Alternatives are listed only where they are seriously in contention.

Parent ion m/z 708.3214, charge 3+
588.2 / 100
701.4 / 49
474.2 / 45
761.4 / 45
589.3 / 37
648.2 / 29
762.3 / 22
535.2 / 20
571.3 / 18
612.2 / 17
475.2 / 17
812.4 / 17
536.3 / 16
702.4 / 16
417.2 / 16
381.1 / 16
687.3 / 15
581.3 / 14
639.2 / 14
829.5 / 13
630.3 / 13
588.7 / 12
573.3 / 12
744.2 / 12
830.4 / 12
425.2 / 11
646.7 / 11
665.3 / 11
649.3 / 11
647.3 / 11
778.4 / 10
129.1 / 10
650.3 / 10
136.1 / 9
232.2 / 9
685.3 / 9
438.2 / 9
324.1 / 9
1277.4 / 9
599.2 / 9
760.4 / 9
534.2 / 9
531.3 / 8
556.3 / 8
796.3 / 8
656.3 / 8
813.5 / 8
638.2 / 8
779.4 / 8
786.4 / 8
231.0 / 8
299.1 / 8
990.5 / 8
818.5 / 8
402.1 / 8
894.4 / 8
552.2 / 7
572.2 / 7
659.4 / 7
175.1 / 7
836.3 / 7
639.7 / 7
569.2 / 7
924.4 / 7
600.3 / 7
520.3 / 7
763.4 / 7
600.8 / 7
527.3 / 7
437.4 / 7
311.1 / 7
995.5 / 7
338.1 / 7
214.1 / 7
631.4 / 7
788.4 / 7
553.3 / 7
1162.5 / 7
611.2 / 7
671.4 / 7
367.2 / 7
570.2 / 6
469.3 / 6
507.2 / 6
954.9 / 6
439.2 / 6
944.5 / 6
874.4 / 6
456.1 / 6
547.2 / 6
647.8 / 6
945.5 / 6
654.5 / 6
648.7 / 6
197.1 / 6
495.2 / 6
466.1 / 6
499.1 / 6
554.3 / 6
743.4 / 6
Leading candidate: QGNDHLLGGDGDDQLNGGQGR
Confidence: 0.99
PTMs: none
Molecular formula: C83H131N31O35
Theoretical neutral mass: 2121.9424 Da
Precursor error: -0.0 ppm
Explained intensity: 49%
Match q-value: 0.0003
From protein: glycerophosphodiester phosphodiesterase (Tery_2777, Q110W5)
Protein positions: 1216-1236
Species: Trichodesmium erythraeum
Annotated peaks: 175.1 (y1), 232.2 (y2), 417.2 (y4), 474.2 (y5), 588.2 (y6), 701.4 (y7), 829.5 (y8), 944.5 (y9), 786.4 (y16^2+), 646.7 (y19^3+), 552.2 (b5), 665.3 (b6), 778.4 (b7), 214.1 (y2-H2O), 571.3 (y6-NH3), 812.4 (y8-NH3), 534.2 (b5-H2O), 535.2 (b5-NH3), 647.3 (b6-H2O), 760.4 (b7-H2O), 761.4 (b7-NH3), 874.4 (b9-H2O), 990.5 (b10-NH3), 1162.5 (b12-NH3), 581.3 (b12-H2O^2+), 639.2 (b13-NH3^2+ or b13-H2O^2+), 648.2 (b6-NH3 or b13^2+), 475.2 (y5 iso1), 572.2 (y6-NH3 iso1), 702.4 (y7 iso1), 762.3 (b7-NH3 iso1), 813.5 (y8-NH3 iso1)

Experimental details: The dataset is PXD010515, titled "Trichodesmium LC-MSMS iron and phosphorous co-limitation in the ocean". Taxon: Trichodesmium erythraeum IMS101. Trichodesmium erythraeum IMS101 was grown under replete, iron-limited, phosphorus-limited and Fe/P co-limited conditions. Cell lines had been selected under 380 or 750 ppm CO2 for about 7 years. The study compares label-free proteomes across nutrient and CO2 treatments with three biological replicates each. The sample: strain: IMS101. Protease for the digest: trypsin. The mass spectrometer used for acquisition was Orbitrap Fusion. MS2 resolution: low (0.5 m/z tolerance).